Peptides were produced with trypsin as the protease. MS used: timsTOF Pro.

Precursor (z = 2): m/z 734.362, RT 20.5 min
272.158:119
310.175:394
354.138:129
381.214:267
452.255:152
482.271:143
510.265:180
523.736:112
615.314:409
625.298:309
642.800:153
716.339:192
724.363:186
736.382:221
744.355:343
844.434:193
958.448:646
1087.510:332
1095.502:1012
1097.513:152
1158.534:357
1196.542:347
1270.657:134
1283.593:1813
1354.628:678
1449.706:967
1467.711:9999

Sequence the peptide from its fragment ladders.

The uncharged mass of the precursor at m/z 734.362 (2+) is 1466.709 Da.

y ladder, starting at 19.018 for water plus a proton, read from the C-terminus:
y2 310.175: +291.157 = a gap that may be K + Y (this step gives no order)
y3 381.214: +71.039 = A
y4 452.255: +71.041 = A
y5 615.314: +163.059 = Y
y6 744.355: +129.041 = E
y8 958.448: +214.093 = a gap that may be D + V (this step gives no order)
y9 1095.502: +137.054 = H
y10 1196.542: +101.040 = T
y11 1283.593: +87.051 = S
y12 1354.628: +71.035 = A
What is left from the last y ion to MH+: 113.09 = L/I

Beginning at a proton (1.007), read the b ions from the N-terminus:
b 272.158: +271.151 = unidentified residues
b 510.265: +238.107 = a gap that may be H + T (this step gives no order)
b 625.298: +115.033 = D
b 724.363: +99.065 = V
b 1087.510: +363.147 = unidentified residues
b 1158.534: +71.024 = A
(MH+ - H2O) less the final b ion: 291.17 = a gap that may be K + Y (this step gives no order)

Combined: LASTHDVEYAA{291.157}. These steps give only the mass of each gap. Read L as L or I.

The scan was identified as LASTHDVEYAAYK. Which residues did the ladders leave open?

291.157: YK, 291.158 by calculation
The peptide's calculated mass is 1466.704 Da.

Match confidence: very strong
Explained peaks:
b3	272.158
y2	310.175
THD internal	354.138
y3	381.214
y4	452.255
a5	482.271
b5	510.265
y5	615.314
b6	625.298
b7	724.363
y6	744.355
y8	958.448
b10	1087.510
y9	1095.502
b11	1158.534
y10	1196.542
y11	1283.593
y12	1354.628
p	1467.711